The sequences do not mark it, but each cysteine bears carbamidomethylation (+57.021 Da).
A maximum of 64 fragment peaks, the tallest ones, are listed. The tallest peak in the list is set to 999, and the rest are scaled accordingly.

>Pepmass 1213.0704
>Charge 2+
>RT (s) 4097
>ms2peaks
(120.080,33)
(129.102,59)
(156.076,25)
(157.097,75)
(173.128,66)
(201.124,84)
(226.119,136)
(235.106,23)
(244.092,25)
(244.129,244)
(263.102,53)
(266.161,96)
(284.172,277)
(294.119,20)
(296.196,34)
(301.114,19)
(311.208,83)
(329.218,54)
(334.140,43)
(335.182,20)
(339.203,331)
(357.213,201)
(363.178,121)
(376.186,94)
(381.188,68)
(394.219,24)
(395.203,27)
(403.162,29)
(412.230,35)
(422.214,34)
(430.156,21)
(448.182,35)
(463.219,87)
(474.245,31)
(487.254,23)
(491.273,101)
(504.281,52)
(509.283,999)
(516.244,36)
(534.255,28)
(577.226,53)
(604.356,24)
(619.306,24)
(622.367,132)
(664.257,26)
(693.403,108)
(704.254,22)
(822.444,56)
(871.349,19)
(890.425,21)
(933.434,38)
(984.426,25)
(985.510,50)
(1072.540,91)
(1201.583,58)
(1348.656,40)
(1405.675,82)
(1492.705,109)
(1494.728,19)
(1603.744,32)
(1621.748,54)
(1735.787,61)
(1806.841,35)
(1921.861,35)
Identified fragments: 284.17 = y2 +HK | 412.23 = y3 +Q | 509.28 = y4 +P | 622.37 = y5 +L | 693.40 = y6 +A | 822.44 = y7 +E | 985.51 = y8 +Y | 1072.54 = y9 +S | 1201.58 = y10 +E | 1348.66 = y11 +F | 1405.68 = y12 +G | 1492.71 = y13 +S | 1621.75 = y14 +E | 1735.79 = y15 +N | 1806.84 = y16 +A | 1921.86 = y17 +D | 157.10 = b1 +[Carbamyl]-L | 244.13 = b2 +S | 357.21 = b3 +I | 504.28 = b4 +F | 619.31 = b5 +D | 933.43 = b8 +ANE | 266.16 = y2-18 | 394.22 = y3-18 | 395.20 = y3-17 | 491.27 = y4-18 | 1603.74 = y14-18 | 226.12 = b2-18 | 339.20 = b3-18 | 129.10 = a1 | 329.22 = a3 | 173.13 = int(SI-28) | 201.12 = int(SI) | 235.11 = int(FD-28) | 244.09 = int(NE) | 263.10 = int(FD) | 301.11 = int(DAN) | 334.14 = int(FDA) | 363.18 = int(PQH) | 376.19 = int(IFD) | 430.16 = int(DANE) | 448.18 = int(FDAN) | 463.22 = int(SIFD) | 120.08 = imm. F
Possible identities: {"[Carbamyl]-LSIFDANESGFESYEALPQHK": "99%"}
Formula: C108H157N27O37 | Monoisotopic mass: 2424.1234 Da | Error: +1.2 ppm | Intensity explained: 87% | Backbone bonds with an ion: 19 of 20 | From protein: DNA (cytosine-5)-methyltransferase 1 (DNMT1, P26358) | Protein's organism: Homo sapiens | Precursor neutral mass: 2424.126 Da

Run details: Species of origin: Homo sapiens. Conditions of this sample: clinical group: histologically normal; time: adult; material: CD4+ T cells; extract: basic reversed-phase peptide fractionation; method: basic reversed-phase fractionation, LTQ Orbitrap Elite; fraction: 11. The digestion used trypsin. MS/MS fragmentation: HCD.